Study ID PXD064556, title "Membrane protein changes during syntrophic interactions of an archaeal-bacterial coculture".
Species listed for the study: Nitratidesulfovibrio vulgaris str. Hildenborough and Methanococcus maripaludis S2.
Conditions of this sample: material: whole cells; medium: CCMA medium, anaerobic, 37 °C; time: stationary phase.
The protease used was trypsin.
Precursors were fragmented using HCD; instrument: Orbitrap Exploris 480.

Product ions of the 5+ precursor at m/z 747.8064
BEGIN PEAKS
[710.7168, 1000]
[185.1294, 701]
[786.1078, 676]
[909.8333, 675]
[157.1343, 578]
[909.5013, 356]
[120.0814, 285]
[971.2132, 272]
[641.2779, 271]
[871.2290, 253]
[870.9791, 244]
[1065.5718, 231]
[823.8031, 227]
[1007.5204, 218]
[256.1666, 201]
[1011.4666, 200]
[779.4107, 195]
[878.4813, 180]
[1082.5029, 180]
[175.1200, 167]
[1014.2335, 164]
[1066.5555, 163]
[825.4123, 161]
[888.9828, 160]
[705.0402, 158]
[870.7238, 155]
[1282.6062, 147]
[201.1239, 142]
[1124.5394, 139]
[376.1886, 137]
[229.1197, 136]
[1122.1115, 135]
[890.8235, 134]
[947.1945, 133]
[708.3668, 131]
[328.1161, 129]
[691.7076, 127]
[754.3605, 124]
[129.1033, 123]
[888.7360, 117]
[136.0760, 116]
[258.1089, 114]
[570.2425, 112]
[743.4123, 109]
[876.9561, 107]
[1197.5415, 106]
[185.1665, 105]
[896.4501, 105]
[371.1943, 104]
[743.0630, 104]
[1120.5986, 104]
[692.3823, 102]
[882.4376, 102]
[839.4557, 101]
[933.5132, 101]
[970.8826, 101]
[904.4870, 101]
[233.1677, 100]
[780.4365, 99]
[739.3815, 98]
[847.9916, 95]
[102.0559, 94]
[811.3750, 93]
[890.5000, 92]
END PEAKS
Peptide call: AIAPDDLEAIGAEIILGNTYHLYLRPGDELVARR
Chance of being right: 0.90
PTMs: none
Theoretical neutral mass: 3733.9792 Da
Intensity explained: 61%
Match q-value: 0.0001
Protein: Queuine tRNA-ribosyltransferase (tgt, Q72E53)
Residues: 44-77
Precursor neutral mass: 3733.996 Da
Order taken from the database: A1-I2, P4-E8, A12-E13, N18-Y20, H21-R33
Peak labels:
y18(3+) 710.7168
b2 185.1294
y20(3+) 786.1078
y24(3+) 13C 909.8333
a2 157.1343
y24(3+) 909.5013
y26(3+) 13C 971.2132
int(PDDLEA) 641.2779
y18(2+) 1065.5718
y21(3+) 823.8031
b3 256.1666
y1 175.1200
b11 1066.5555
b8 825.4123
int(DL-28) 201.1239
int(DL) 229.1197
y19(2+) 1122.1115
y25(3+) 947.1945
int(PDD) 328.1161
y17(3+) 691.7076
immonium Y 136.0760
int(GAE) 258.1089
int(PDDLE) 570.2425
b9 896.4501
int(EAIG) 371.1943
y14-17(2+) 839.4557
y26(3+) 970.8826
y14(2+) 847.9916
immonium E 102.0559
y23(3+) 890.5000